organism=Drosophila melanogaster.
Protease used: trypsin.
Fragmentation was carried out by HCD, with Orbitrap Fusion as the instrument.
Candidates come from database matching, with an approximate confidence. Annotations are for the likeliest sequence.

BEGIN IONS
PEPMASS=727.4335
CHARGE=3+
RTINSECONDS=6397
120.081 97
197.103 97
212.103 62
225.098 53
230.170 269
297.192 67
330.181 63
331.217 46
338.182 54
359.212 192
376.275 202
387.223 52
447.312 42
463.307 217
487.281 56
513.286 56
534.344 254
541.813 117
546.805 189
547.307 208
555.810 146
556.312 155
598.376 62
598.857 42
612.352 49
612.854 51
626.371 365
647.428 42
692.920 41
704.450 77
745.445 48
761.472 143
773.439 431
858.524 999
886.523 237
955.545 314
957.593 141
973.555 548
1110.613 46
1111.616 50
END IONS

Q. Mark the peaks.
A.
y1 376.275
y2 463.307
y3 534.344
y4 647.428
y5 704.450
y6 761.472
y7 858.524
y8 957.593
b1 359.212
b3 513.286
b4 626.371
b5 773.439
b6 886.523
b7 973.555
b8 1110.613
b8^2 555.810
b9^2 612.352
b7-H2O 955.545
b8-H2O^2 546.805
a1 331.217
a4 598.376
a5 745.445
SH-CO internal 197.103
PGG internal 212.103
SH internal 225.098
ISH internal 338.182
Imm-F 120.081
cleaved tag 230.170
b8-H2O^2 M+1 547.307
b8^2 M+1 556.312
b9^2 M+1 612.854
b8 M+1 1111.616

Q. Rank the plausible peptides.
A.
  [+229.1629]-EPGIFISHIVPGGIASK[+229.1629] 99%

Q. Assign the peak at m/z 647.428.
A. The peak at m/z 647.428 belongs to y4, i.e. the last 4 residues (IASK), charge 1+.

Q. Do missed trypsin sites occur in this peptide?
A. No, none.